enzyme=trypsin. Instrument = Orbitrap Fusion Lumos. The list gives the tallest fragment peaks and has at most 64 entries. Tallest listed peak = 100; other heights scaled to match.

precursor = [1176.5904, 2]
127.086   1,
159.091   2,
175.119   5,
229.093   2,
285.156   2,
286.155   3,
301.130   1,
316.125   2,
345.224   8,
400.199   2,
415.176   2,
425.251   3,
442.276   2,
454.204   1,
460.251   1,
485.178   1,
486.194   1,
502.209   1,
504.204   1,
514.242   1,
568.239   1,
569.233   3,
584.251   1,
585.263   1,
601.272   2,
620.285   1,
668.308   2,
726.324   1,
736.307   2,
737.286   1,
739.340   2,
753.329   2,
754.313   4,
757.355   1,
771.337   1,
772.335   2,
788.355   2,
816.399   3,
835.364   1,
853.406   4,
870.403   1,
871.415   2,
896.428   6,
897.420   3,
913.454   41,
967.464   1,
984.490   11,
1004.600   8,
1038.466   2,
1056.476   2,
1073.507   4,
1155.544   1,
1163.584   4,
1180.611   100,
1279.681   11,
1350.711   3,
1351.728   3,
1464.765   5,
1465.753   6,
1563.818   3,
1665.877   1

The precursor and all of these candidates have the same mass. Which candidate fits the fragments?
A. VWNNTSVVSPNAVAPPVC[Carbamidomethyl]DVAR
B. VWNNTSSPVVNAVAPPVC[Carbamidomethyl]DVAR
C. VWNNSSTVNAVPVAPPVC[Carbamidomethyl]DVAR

C.

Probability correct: 99%
Assigned peaks:
- immonium W, 159.091
- y1, 175.119
- int(NN), 229.093
- int(VNA), 285.156
- b2, 286.155
- int(WN), 301.130
- int(NNS), 316.125
- y3, 345.224
- b3, 400.199
- y4, 460.251
- b4, 514.242
- b5-NH3, 584.251
- b5, 601.272
- y5, 620.285
- int(PPVC[Carbamidomethyl]DV), 668.308
- b7-H2O, 771.337
- b7-NH3, 772.335
- y7, 816.399
- b8-H2O, 870.403
- y8-NH3, 896.428
- y8, 913.454
- y9-NH3, 967.464
- y9, 984.490
- b10-NH3, 1056.476
- b10, 1073.507
- b11-NH3, 1155.544
- y11-NH3, 1163.584
- y11, 1180.611
- y12, 1279.681
- y13, 1350.711
- y14, 1464.765
- y15, 1563.818